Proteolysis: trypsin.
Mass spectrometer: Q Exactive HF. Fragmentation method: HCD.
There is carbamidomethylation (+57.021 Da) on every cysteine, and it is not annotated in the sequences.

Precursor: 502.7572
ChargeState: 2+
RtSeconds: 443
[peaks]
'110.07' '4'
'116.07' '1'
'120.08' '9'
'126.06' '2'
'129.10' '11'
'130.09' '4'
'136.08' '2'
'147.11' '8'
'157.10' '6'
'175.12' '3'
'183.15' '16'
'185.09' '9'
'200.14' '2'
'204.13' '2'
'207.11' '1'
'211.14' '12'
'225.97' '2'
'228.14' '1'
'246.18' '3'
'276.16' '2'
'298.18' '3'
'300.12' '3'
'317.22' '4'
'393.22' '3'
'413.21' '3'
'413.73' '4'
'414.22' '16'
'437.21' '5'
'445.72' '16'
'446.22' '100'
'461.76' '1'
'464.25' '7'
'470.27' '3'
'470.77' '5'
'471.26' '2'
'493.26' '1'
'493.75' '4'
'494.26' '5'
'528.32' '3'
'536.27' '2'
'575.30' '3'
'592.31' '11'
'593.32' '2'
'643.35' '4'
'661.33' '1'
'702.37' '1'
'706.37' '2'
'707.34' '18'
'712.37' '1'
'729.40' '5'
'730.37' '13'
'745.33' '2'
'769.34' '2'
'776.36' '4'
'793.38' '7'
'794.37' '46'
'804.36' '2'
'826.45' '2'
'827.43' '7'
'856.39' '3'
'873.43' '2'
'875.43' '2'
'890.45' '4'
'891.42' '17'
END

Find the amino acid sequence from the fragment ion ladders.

Precursor m/z 502.7572 at 2+ works out to 1003.500 Da neutral mass.

y series, read from the C-terminus, starting from water plus a proton (19.018):
y1 147.11: +128.09 = K
y2 246.18: +99.07 = V
y3 393.22: +147.04 = M(+15.99)
y4 464.25: +71.03 = A
y5 592.31: +128.06 = Q
y6 707.34: +115.03 = possibly D
y7 794.37: +87.03 = S
y8 891.42: +97.05 = P
From the end of the y ladder to the whole peptide (MH+): 113.09 = L/I

b series, N-terminal residue first, counted from a proton (1.007):
b2 211.14: +210.13 = perhaps L/I + P (order unknown)
b3 298.18: +87.04 = S
b4 413.21: +115.03 = possibly D

Combined: LPS<gap 115.03>QAM(ox)VK. These steps give only the mass of each gap. L stands for leucine or isoleucine, which have the same mass.

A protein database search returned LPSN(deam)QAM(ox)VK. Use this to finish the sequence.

115.03 = N(deam) (calculated 115.027)
Calculated mass 1003.501 Da; observed 1003.500 Da.

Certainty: firm
Peak assignments:
y8++: 446.22
y7: 794.37
y6: 707.34
y8: 891.42
y8-CH4SO++: 414.22
a2: 183.15
y7-CH4SO: 730.37
b2: 211.14
y5: 592.31
y1-H2O: 129.10
int(PS): 185.09
y1: 147.11
y8-CH4SO: 827.43
y4: 464.25
int(PS-CO): 157.10
precursor-H2O++ isotope: 494.26
y8-H2O++: 437.21
y7-H2O: 776.36
precursor-H2O++: 493.75
y1-NH3: 130.09
int(PSN(deam)): 300.12
b4: 413.21
y2: 246.18
y3: 393.22
b3: 298.18
y5-NH3: 575.30
y8-H2O: 873.43